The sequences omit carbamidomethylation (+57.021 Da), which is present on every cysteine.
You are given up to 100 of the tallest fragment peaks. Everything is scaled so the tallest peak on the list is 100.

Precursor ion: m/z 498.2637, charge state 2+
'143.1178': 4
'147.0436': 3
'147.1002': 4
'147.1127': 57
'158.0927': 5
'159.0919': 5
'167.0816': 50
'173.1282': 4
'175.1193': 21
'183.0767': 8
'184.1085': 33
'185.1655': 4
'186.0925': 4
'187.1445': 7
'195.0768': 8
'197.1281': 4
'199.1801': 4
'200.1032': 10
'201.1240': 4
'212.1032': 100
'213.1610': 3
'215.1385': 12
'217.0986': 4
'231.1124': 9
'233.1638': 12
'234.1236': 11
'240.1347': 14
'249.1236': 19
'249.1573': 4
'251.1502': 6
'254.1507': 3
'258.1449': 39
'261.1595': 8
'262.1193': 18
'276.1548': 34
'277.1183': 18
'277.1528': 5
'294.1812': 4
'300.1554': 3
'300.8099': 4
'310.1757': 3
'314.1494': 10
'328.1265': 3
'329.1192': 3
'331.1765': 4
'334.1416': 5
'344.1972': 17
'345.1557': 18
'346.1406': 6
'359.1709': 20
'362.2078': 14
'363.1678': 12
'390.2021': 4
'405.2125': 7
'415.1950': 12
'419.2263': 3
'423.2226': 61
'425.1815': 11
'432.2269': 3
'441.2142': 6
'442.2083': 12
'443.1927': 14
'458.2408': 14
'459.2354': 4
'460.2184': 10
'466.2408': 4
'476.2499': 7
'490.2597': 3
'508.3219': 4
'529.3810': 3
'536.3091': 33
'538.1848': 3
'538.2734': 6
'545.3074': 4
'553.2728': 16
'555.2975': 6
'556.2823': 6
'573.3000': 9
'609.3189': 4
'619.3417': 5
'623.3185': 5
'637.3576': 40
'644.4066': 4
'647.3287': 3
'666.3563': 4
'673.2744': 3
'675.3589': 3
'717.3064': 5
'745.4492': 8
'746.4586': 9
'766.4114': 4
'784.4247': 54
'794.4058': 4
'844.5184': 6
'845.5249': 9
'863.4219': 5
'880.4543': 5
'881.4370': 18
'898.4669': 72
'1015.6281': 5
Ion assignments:
147.1127	y1
184.1085	a2
187.1445	internal-TL-CO
195.0768	b2-NH3
197.1281	internal-TL-H2O
212.1032	b2
215.1385	internal-TL
231.1124	internal-FT-H2O
233.1638	internal-LF-CO
234.1236	internal-NF-CO
249.1236	internal-FT
258.1449	y2-H2O
261.1595	internal-LF
262.1193	internal-NF
276.1548	y2
277.1183	internal-FE
310.1757	y5-H2O++
331.1765	a3
344.1972	internal-FTL-H2O
345.1557	internal-NFT-H2O
359.1709	b3
362.2078	internal-FTL
363.1678	internal-NFT
390.2021	internal-LFE
405.2125	y3-H2O
423.2226	y3
432.2269	a4
442.2083	b4-H2O
443.1927	b4-NH3
460.2184	b4
476.2499	internal-NFTL
536.3091	y4
545.3074	a5
555.2975	b5-H2O
556.2823	b5-NH3
573.3000	b5
619.3417	y5-H2O
637.3576	y5
766.4114	y6-H2O
784.4247	y6
880.4543	y7-H2O
881.4370	y7-NH3
898.4669	y7
Rank 1: PNFTLFEK
ID confidence: 99%
Molecular formula: C48H70N10O13 | Calculated monoisotopic mass: 994.5124 Da | Mass error: +0.5 ppm | Explained intensity: 70% | Bonds covered: 7 of 7 | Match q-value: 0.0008 | Protein's organism: Rattus norvegicus | Residues whose order the peaks leave open: none

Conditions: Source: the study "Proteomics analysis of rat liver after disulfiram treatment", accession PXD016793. Sample from Rattus norvegicus. Recorded for this sample: strain: Sprague-Dawley; material: liver; treatment: disulfiram; dose: 100 mg/kg body weight; medium: standard diet; time: 12 weeks. Proteins were subjected to digestion with trypsin. Instrument: Q Exactive, HCD.